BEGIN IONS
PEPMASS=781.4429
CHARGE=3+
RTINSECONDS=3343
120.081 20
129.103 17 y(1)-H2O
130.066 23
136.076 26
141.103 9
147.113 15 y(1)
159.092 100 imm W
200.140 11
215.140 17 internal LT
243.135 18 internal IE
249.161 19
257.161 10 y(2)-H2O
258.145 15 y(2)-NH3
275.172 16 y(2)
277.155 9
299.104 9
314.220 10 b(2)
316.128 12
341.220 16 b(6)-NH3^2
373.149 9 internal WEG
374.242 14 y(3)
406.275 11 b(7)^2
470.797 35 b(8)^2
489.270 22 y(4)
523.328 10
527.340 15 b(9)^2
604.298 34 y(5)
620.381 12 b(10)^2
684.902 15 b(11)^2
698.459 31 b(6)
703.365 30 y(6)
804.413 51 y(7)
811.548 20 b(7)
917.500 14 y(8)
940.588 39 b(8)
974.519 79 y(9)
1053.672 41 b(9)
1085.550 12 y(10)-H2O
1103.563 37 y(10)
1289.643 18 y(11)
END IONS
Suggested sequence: KK(cam)GLTLIELWEGLTVDDVQK [0.45] / (cam)-KKGLTLIELWEGLTVDDVQK [0.20]
Same sequence; the site is what is uncertain.
Neutral mass: 2341.307 Da

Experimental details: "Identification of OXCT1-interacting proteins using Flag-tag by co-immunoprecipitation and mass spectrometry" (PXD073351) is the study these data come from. The biological material was derived from Homo sapiens. The sample: strain: Huh7; material: cells; extract: Flag immunoprecipitate, in-gel trypsin digest. The digesting enzyme was trypsin. The peptide ions were fragmented by HCD; the mass spectrometer was Q Exactive HF-X.